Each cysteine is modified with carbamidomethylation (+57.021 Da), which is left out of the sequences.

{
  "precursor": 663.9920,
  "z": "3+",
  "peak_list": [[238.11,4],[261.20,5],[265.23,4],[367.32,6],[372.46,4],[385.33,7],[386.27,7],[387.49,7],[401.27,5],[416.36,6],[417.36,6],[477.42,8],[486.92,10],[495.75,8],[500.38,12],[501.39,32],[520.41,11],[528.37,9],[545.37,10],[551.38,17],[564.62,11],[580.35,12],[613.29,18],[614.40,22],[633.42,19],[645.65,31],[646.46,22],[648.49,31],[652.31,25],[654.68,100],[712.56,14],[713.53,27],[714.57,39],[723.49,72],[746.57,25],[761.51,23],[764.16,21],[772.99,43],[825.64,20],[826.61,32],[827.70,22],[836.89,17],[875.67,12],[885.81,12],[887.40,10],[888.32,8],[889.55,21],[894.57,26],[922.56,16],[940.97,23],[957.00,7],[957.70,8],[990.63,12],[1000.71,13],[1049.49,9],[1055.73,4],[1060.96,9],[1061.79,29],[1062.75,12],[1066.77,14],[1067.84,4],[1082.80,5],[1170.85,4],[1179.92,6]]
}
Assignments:
- 520.41: y4
- 648.49: y5 +Q
- 761.51: y6 +L
- 889.55: y7 +Q
- 990.63: y8 +T
- 495.75: y8(2+)
- 723.49: y12(2+)
- 772.99: y13(2+) +V
- 836.89: y14(2+) +Q
- 894.57: y15(2+) +D
- 545.37: b5
- 887.40: b8 +VDK
- 1000.71: b9 +L
- 551.38: b10(2+) +T
- 922.56: b16(2+)
- 714.57: y12-H2O(2+)
- 764.16: y13-H2O(2+)
- 528.37: b5-NH3
Peptide: SDDQVVDKLTQLQDEEK 99%
PTMs: none
Theoretical neutral mass: 1988.9538 Da
Precursor mass error: +0.2 ppm
Bonds covered: 11 of 16
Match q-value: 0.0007
Protein: Alanine--tRNA ligase (alaS, A6QHF9)
Taxon: Staphylococcus aureus
Order not fixed by the main ion series: S1-D2, V6-K8, D14-E16

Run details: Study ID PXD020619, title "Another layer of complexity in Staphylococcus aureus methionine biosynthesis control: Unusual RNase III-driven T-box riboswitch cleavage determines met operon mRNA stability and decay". Sample species: Staphylococcus aureus subsp. aureus str. Newman. Conditions of this sample: strain: Newman; material: cells; medium: chemically defined medium without methionine; treatment: methionine addition after methionine deprivation; dose: 10 mM methionine. Peptides were produced with trypsin as the protease. MS2 resolution: low (0.5 m/z tolerance).